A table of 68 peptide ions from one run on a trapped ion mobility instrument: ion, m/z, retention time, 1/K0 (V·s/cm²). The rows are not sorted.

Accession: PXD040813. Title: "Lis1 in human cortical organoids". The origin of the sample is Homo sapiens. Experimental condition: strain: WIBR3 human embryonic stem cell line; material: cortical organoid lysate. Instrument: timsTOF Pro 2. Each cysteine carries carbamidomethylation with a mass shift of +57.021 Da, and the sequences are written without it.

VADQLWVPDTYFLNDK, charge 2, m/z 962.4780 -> 1/K0 1.085, RT 75.8 min
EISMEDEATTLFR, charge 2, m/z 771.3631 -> 1/K0 0.979, RT 62.2 min
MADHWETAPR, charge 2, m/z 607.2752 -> 1/K0 0.902, RT 17.1 min
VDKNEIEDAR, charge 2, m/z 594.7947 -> 1/K0 0.880, RT 10.4 min
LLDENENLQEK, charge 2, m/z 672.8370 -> 1/K0 0.928, RT 26.8 min
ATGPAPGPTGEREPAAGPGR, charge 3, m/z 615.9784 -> 1/K0 0.797, RT 15.2 min
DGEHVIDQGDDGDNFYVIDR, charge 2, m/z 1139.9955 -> 1/K0 1.154, RT 52.8 min
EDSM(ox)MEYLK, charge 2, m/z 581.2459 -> 1/K0 0.869, RT 27.6 min
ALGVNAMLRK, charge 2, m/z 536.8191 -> 1/K0 0.877, RT 27.5 min
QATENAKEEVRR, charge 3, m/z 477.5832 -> 1/K0 0.742, RT 3.6 min
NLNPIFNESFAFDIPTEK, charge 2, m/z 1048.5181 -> 1/K0 1.131, RT 81.3 min
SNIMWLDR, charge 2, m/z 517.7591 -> 1/K0 0.817, RT 47.5 min
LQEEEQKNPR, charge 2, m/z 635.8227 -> 1/K0 0.924, RT 3.9 min
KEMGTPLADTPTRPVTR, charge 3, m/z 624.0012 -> 1/K0 0.863, RT 24.9 min
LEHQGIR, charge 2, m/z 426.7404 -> 1/K0 0.772, RT 3.8 min
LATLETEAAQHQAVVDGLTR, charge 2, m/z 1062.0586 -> 1/K0 1.218, RT 48.0 min
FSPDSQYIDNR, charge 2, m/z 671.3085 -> 1/K0 0.921, RT 30.9 min
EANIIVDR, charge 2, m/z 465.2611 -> 1/K0 0.774, RT 21.9 min
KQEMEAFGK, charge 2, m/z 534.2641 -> 1/K0 0.841, RT 10.1 min
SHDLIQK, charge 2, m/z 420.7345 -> 1/K0 0.751, RT 4.5 min
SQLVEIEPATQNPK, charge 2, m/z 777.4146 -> 1/K0 0.992, RT 36.4 min
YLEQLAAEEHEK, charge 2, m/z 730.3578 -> 1/K0 0.979, RT 28.7 min
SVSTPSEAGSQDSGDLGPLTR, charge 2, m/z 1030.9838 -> 1/K0 1.094, RT 40.8 min
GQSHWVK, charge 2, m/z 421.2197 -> 1/K0 0.748, RT 3.7 min
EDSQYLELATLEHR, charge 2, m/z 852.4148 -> 1/K0 1.076, RT 49.9 min
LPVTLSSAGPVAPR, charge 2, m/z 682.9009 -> 1/K0 0.986, RT 47.4 min
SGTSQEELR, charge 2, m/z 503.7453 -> 1/K0 0.779, RT 6.1 min
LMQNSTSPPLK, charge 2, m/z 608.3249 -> 1/K0 0.890, RT 23.1 min
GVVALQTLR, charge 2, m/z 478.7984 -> 1/K0 0.810, RT 37.5 min
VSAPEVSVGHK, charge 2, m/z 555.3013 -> 1/K0 0.880, RT 16.1 min
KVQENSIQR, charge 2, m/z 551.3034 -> 1/K0 0.839, RT 3.8 min
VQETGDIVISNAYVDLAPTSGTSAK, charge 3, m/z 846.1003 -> 1/K0 1.025, RT 63.2 min
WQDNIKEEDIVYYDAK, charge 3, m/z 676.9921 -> 1/K0 0.870, RT 49.6 min
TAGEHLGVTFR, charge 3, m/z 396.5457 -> 1/K0 0.723, RT 25.8 min
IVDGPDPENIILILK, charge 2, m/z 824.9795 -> 1/K0 1.038, RT 81.1 min
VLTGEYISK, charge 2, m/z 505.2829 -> 1/K0 0.817, RT 25.1 min
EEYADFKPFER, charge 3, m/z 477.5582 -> 1/K0 0.783, RT 41.2 min
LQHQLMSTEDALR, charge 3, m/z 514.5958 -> 1/K0 0.762, RT 32.8 min
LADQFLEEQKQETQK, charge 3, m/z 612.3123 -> 1/K0 0.848, RT 31.1 min
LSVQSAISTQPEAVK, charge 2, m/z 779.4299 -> 1/K0 1.003, RT 42.3 min
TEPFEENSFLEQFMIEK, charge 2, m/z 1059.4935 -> 1/K0 1.143, RT 84.4 min
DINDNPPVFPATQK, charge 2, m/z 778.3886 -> 1/K0 0.980, RT 44.7 min
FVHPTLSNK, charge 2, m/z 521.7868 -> 1/K0 0.859, RT 16.4 min
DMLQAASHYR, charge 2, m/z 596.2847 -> 1/K0 0.886, RT 28.9 min
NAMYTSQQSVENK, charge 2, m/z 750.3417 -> 1/K0 0.944, RT 14.7 min
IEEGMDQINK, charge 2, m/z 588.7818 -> 1/K0 0.858, RT 21.6 min
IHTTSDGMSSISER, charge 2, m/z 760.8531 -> 1/K0 0.972, RT 17.7 min
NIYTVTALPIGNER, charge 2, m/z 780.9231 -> 1/K0 0.985, RT 57.1 min
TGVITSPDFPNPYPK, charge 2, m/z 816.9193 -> 1/K0 1.038, RT 53.8 min
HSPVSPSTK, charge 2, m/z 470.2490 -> 1/K0 0.777, RT 2.1 min
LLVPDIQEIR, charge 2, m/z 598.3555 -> 1/K0 0.882, RT 59.4 min
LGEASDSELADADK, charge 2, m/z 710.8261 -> 1/K0 0.944, RT 26.2 min
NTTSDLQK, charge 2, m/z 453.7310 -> 1/K0 0.769, RT 3.5 min
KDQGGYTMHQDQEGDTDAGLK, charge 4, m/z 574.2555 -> 1/K0 0.814, RT 18.2 min
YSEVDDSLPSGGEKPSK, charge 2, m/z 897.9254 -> 1/K0 1.041, RT 23.1 min
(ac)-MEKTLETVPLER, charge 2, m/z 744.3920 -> 1/K0 1.000, RT 55.0 min
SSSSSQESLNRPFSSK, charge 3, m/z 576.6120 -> 1/K0 0.783, RT 15.6 min
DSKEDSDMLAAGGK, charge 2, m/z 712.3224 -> 1/K0 0.935, RT 16.0 min
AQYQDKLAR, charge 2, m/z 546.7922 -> 1/K0 0.868, RT 8.3 min
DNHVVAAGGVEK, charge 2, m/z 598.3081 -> 1/K0 0.847, RT 10.2 min
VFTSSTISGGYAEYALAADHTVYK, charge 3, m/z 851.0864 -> 1/K0 1.023, RT 60.1 min
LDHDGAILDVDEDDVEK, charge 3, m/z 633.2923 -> 1/K0 0.822, RT 44.9 min
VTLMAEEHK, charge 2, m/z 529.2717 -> 1/K0 0.855, RT 12.4 min
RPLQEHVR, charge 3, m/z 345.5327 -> 1/K0 0.674, RT 3.7 min
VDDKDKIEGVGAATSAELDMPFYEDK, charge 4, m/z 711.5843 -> 1/K0 0.813, RT 60.5 min
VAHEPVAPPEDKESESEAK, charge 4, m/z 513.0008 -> 1/K0 0.807, RT 13.4 min
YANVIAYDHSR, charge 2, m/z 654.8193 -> 1/K0 0.947, RT 21.3 min
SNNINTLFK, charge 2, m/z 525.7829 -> 1/K0 0.834, RT 36.2 min